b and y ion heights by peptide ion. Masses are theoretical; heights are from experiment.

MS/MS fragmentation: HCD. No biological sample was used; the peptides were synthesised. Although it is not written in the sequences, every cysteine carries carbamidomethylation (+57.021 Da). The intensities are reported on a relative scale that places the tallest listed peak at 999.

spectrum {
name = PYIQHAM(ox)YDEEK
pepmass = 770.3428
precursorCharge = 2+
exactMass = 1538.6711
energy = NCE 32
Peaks
147.113;210 (y1)
261.123;999 (b2)
276.155;200 (y2)
374.207;300 (b3)
405.198;120 (y3)
502.266;180 (b4)
519.714;80 (y8(2+))
520.225;120 (y4)
568.247;110 (b9(2+))
583.743;50 (y9(2+))
632.769;60 (b10(2+))
639.325;180 (b5)
640.285;100 (y10(2+))
683.288;110 (y5)
710.362;160 (b6)
721.816;140 (y11(2+))
830.324;90 (y6)
857.397;70 (b7)
901.361;240 (y7)
1038.420;370 (y8)
1135.488;120 (b9)
1166.478;120 (y9)
1264.530;70 (b10)
1279.562;130 (y10)
1393.573;50 (b11)
1442.626;20 (y11)
}

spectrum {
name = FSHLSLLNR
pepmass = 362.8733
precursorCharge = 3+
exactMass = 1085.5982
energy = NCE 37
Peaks
175.119;999 (y1)
186.587;30 (b3(2+))
289.162;919 (y2)
372.167;589 (b3)
402.246;989 (y3)
485.251;90 (b4)
515.330;240 (y4)
572.283;90 (b5)
602.362;599 (y5)
715.446;559 (y6)
}

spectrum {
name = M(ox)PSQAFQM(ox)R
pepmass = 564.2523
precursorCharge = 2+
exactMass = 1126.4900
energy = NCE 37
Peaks
175.119;850 (y1)
245.095;765 (b2)
299.144;64 (y4(2+))
322.154;255 (y2)
332.127;191 (b3)
450.213;659 (y3)
460.186;64 (b4)
490.735;191 (y8(2+))
531.223;42 (b5)
597.281;872 (y4)
668.318;999 (y5)
678.292;42 (b6)
796.377;468 (y6)
883.409;701 (y7)
980.462;213 (y8)
}

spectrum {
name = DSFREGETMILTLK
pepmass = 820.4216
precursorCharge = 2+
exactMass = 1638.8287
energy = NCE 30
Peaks
147.113;999 (y1)
260.197;759 (y2)
361.245;819 (y3)
461.699;100 (b8(2+))
474.329;500 (y4)
506.236;100 (b4)
527.219;260 (b9(2+))
583.761;509 (b10(2+))
587.413;110 (y5)
640.303;90 (b11(2+))
690.827;240 (b12(2+))
762.908;849 (y13(2+))
819.501;110 (y7)
922.390;290 (b8)
1005.565;80 (y9)
1053.431;809 (b9)
1134.608;70 (y10)
1166.515;729 (b10)
1279.599;470 (b11)
1380.646;290 (b12)
1493.730;130 (b13)
}

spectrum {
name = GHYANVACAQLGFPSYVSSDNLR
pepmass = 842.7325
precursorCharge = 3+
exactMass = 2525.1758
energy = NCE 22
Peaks
175.119;20 (y1)
402.246;20 (y3)
536.735;90 (b10(2+))
543.231;20 (b5)
569.280;819 (y10(2+))
593.277;210 (b11(2+))
604.305;60 (y5)
621.788;200 (b12(2+))
642.299;30 (b6)
642.815;120 (y11(2+))
671.325;30 (y12(2+))
691.337;210 (y6)
695.322;360 (b13(2+))
713.337;50 (b7)
727.867;70 (y13(2+))
743.848;20 (b14(2+))
787.364;30 (b15(2+))
790.405;160 (y7)
791.897;20 (y14(2+))
868.896;30 (b16(2+))
873.367;30 (b8)
918.430;90 (b17(2+))
944.404;30 (b9)
953.469;30 (y8)
1040.501;60 (y9)
1072.463;110 (b10)
1137.553;999 (y10)
1185.547;80 (b11)
1242.568;130 (b12)
1284.622;30 (y11)
1341.643;240 (y12)
1389.637;340 (b13)
1454.727;30 (y13)
}

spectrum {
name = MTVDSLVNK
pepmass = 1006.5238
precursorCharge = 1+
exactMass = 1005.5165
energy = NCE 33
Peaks
147.113;210 (y1)
233.095;440 (b2)
261.156;999 (y2)
332.164;150 (b3)
360.224;639 (y3)
447.191;460 (b4)
473.308;230 (y4)
534.223;410 (b5)
560.340;420 (y5)
647.307;200 (b6)
675.367;180 (y6)
746.375;70 (b7)
774.436;100 (y7)
}